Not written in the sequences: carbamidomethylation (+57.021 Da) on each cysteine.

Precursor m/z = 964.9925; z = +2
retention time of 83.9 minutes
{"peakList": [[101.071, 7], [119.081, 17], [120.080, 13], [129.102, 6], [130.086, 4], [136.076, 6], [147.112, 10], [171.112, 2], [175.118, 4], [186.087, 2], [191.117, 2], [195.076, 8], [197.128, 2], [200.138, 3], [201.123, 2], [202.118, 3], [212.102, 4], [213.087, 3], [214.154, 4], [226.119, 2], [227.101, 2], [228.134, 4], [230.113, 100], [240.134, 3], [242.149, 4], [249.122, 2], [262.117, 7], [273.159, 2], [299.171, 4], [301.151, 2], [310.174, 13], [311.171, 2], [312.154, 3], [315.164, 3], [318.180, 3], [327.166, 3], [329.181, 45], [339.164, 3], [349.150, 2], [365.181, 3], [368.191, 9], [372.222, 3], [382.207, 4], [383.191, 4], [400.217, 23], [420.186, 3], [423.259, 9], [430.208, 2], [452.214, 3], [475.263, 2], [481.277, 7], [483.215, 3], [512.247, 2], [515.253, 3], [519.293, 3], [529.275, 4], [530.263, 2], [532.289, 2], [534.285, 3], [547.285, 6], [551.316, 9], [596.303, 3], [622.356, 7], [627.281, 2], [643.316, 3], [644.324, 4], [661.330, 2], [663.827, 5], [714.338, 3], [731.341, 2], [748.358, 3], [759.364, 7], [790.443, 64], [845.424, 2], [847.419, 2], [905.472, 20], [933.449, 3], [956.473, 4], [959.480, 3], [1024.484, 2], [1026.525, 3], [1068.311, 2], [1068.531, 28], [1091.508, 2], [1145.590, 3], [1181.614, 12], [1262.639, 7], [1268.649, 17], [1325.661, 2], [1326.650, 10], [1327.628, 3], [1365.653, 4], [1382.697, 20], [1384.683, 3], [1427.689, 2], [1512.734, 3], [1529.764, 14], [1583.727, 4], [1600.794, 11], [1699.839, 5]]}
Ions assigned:
m/z 147.112: y1 +K
m/z 310.174: y2 +Y
m/z 423.259: y3 +I
m/z 551.316: y4 +Q
m/z 622.356: y5 +A
m/z 790.443: y7 +PA
m/z 905.472: y8 +D
m/z 1068.531: y9 +Y
m/z 1181.614: y10 +L
m/z 1268.649: y11 +S
m/z 1382.697: y12 +N
m/z 1529.764: y13 +F
m/z 1600.794: y14 +A
m/z 230.113: b2 +TQ
m/z 329.181: b3 +V
m/z 400.217: b4 +A
m/z 547.285: b5 +F
m/z 661.330: b6 +N
m/z 748.358: b7 +S
m/z 129.102: y1-18
m/z 130.086: y1-17
m/z 534.285: y4-17
m/z 1365.653: y12-17
m/z 1512.734: y13-17
m/z 212.102: b2-18
m/z 213.087: b2-17
m/z 311.171: b3-18
m/z 312.154: b3-17
m/z 382.207: b4-18
m/z 383.191: b4-17
m/z 529.275: b5-18
m/z 530.263: b5-17
m/z 643.316: b6-18
m/z 202.118: a2
m/z 372.222: a4
m/z 519.293: a5
m/z 956.473: precursor-17^2+
m/z 171.112: internal VA
m/z 200.138: internal QV-28
m/z 201.123: internal SL
m/z 214.154: internal QI-28
m/z 228.134: internal QV
m/z 240.134: internal PAA
m/z 242.149: internal QI
m/z 262.117: internal FN
m/z 299.171: internal QVA
m/z 315.164: internal NSL
m/z 318.180: internal VAF
m/z 349.150: internal FNS
m/z 368.191: internal PAAQ
m/z 420.186: internal AFNS
m/z 481.277: internal PAAQI
m/z 101.071: Imm-Q
m/z 120.080: Imm-F
m/z 136.076: Imm-Y
Best hit: TQVAFNSLYDPAAQIYK, secure
Modifications: none; Monoisotopic mass: 1927.9680 Da; Error: +1.3 ppm; Observed mass: 1927.970 Da

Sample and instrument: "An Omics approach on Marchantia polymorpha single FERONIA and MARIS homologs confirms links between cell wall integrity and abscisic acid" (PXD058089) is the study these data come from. The sample comes from Marchantia polymorpha. Sample details: run type: fraction series; material: thallus with rhizoids; pooled conditions: Tak-1, Tak-2, Mpfer-1, Mpmri-1; extract: strong cation exchange fractionation; fraction: SCX fraction 6. The enzyme used for digestion was trypsin. The spectra come from Q Exactive Plus, and fragmentation was by HCD.